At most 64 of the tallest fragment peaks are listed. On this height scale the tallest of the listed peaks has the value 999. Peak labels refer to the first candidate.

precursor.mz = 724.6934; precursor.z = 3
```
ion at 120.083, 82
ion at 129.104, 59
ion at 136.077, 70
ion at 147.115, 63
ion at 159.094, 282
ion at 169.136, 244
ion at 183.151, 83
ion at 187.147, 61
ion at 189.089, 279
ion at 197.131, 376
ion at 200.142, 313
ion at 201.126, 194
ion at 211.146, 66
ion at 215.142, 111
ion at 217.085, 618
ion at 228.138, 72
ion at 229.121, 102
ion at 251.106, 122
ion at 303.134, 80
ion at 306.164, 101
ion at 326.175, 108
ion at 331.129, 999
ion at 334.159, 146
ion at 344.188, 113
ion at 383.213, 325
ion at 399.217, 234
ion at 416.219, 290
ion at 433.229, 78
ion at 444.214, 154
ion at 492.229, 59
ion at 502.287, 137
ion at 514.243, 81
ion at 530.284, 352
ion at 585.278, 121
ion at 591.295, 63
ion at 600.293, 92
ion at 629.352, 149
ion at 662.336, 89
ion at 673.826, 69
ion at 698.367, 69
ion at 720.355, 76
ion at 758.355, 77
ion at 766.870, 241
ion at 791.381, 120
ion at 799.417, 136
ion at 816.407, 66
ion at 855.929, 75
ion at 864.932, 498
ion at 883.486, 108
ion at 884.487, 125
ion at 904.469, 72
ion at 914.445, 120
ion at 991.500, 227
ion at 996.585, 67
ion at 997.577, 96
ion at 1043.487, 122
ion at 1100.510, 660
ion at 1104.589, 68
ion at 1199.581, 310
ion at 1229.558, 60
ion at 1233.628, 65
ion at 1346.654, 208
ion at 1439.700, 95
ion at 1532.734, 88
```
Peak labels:
120.083: imm F
159.094: imm W
169.136: internal-PV-CO
183.151: internal-IP-CO
187.147: internal-TL-CO
189.089: a2
197.131: internal-PV
200.142: internal-NI-CO
211.146: internal-IP
215.142: internal-TL
217.085: b2
228.138: internal-NI
303.134: a3
306.164: internal-WF-CO
331.129: b3
334.159: internal-WF
383.213: internal-PVW
399.217: y3
416.219: a4
433.229: internal-VWF
444.214: b4
514.243: y4
530.284: internal-PVWF
585.278: y5
600.293: y11++
629.352: internal-PVWFV
673.826: y12++
698.367: y6
758.355: y13-NH3++
766.870: y13++
799.417: y7
816.407: y14++
855.929: y15-H2O++
864.932: y15++
914.445: y8
1043.487: y9
1100.510: y10
1199.581: y11
1346.654: y12
1532.734: y13
Best candidate: SENIPVWFVGEDTLADHSR
P(correct): 99%
Molecular formula: C96H142N26O32; Monoisotopic mass: 2171.0283 Da; Precursor mass error: +13.8 ppm; Matched intensity: 78%; Backbone bonds with an ion: 15 of 18; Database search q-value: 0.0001; Species: Leuconostoc gasicomitatum

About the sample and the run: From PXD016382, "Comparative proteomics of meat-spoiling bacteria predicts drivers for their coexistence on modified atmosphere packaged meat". Proteolysis was carried out with trypsin. Measured on Q Exactive HF-X (HCD).